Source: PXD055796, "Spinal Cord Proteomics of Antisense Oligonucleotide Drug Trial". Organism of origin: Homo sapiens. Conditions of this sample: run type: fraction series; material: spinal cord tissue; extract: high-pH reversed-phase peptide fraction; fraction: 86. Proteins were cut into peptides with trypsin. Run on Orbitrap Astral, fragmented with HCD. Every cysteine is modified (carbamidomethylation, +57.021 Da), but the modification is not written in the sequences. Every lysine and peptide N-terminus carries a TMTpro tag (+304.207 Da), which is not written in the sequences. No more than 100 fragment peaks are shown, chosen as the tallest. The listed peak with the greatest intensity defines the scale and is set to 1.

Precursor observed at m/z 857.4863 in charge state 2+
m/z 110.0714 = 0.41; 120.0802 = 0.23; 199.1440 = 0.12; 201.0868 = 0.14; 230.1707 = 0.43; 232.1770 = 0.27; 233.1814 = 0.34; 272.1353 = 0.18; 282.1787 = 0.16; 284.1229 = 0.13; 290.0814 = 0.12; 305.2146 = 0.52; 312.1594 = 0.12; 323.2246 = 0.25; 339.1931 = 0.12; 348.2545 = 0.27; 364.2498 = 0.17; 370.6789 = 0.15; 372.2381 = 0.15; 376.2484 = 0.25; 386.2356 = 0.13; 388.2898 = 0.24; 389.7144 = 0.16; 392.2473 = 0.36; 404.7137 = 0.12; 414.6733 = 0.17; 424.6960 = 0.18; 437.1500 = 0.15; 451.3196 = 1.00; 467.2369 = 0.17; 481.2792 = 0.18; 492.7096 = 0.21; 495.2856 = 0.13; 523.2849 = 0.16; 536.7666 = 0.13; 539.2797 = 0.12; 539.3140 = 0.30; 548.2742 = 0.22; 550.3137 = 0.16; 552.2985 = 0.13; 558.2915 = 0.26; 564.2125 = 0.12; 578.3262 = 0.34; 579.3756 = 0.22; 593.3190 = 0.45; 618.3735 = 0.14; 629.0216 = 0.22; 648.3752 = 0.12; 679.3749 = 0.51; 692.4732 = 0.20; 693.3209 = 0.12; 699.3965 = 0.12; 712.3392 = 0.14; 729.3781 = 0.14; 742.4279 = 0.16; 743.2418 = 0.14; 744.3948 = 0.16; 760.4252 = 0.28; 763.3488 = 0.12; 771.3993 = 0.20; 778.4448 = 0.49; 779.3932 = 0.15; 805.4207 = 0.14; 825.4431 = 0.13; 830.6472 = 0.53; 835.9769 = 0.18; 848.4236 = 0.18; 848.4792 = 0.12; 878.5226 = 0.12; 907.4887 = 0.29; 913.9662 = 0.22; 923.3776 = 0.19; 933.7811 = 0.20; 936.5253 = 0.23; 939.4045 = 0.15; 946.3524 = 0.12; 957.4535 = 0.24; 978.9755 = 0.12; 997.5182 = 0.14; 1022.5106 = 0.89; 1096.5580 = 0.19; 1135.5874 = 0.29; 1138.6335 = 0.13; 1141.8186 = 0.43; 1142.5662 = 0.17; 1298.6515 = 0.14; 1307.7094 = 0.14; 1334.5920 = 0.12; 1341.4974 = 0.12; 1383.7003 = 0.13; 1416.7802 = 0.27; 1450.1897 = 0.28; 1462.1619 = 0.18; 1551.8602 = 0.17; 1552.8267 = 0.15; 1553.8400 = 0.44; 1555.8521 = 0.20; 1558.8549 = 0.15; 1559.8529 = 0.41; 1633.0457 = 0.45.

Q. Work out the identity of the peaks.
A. 451.3196 y_1, 579.3756 y_2, 692.4732 y_3, 936.5253 y_5, 392.2473 b_1, 578.3262 b_2, 679.3749 b_3, 778.4448 b_4, 907.4887 b_5, 1022.5106 b_6, 1135.5874 b_7, 760.4252 b_4-H2O, 364.2498 a_1, 848.4792 precursor-H2O++, 305.2146 tag ion

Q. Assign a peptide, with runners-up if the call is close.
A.
#1 SWTVEDLQK, probability 0.99

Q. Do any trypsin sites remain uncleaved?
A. No missed cleavages.

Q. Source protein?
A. Serine/threonine-protein kinase 4 (STK4, Q13043), residues 438 to 446.

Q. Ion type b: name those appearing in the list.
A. b1, b2, b3, b4, b5, b6 and b7.